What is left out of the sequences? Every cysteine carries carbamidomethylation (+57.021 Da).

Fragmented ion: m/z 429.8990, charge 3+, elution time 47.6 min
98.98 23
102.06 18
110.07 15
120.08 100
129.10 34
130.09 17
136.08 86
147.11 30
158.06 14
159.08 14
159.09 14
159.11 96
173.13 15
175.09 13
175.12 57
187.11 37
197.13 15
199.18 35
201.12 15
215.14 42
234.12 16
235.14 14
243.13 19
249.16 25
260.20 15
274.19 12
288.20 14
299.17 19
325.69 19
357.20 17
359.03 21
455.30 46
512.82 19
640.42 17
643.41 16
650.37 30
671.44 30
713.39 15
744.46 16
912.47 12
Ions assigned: imm(H) = 110.07, imm(F) = 120.08, imm(Y) = 136.08, y1 = 175.12, a2 = 249.16, y2 = 288.20, y5++ = 325.69, y5 = 650.37, y7 = 912.47
Best hit: LYVDFPQHLR, 0.90
Calculated mass: 1286.6772 Da; Explained intensity: 33%; Bond coverage: 4 of 9; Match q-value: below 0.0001; Neutral mass: 1286.675 Da

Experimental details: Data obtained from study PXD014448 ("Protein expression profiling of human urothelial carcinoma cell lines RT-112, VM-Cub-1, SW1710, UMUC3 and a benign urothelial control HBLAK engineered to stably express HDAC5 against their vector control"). The origin of the sample is Homo sapiens. The protease here was trypsin. Acquired on Q Exactive with HCD.